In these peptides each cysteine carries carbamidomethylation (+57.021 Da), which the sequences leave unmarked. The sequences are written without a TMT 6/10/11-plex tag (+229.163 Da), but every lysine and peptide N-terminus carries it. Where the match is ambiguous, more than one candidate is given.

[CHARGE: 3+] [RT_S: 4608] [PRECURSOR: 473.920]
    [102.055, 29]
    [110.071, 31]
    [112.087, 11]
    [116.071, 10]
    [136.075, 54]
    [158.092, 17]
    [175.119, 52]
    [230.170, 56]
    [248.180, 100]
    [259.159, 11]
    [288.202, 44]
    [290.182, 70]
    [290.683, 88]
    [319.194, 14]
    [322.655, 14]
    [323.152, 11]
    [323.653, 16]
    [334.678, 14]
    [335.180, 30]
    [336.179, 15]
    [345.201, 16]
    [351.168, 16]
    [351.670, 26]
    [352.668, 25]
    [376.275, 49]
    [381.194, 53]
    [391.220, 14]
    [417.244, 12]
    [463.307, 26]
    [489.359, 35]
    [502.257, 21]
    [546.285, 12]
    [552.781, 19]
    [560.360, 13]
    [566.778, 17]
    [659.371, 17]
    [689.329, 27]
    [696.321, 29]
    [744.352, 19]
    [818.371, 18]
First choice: MREDLEELR (confidence 99%)
PTMs: only the fixed ones; Elemental formula: C56[13C]4H103N16[15N]O20S; Intensity explained: 32%; Bonds covered: 6 of 8; Precursor neutral mass: 1418.738 Da
Matched peaks: 102.055 = Imm-E; 112.087 = Imm-R-NH3; 158.092 = y1-NH3; 175.119 = y1; 230.170 = whole tag; 259.159 = b2(2+); 288.202 = y2; 381.194 = b4(2+); 417.244 = y3; 502.257 = b6(2+); 546.285 = y4; 566.778 = b7(2+); 659.371 = y5; 744.352 = b4-NH3

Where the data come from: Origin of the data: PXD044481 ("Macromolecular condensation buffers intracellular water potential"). The sample under study is from Mus musculus. Conditions of this sample: material: primary lung fibroblasts; tmt channels: control, hypoosmotic, hyperosmotic, low temperature, high temperature (duplicates) mixed in one run. Peptides were generated by digestion with trypsin. For these measurements the instrument was Q Exactive and fragmentation was done by HCD.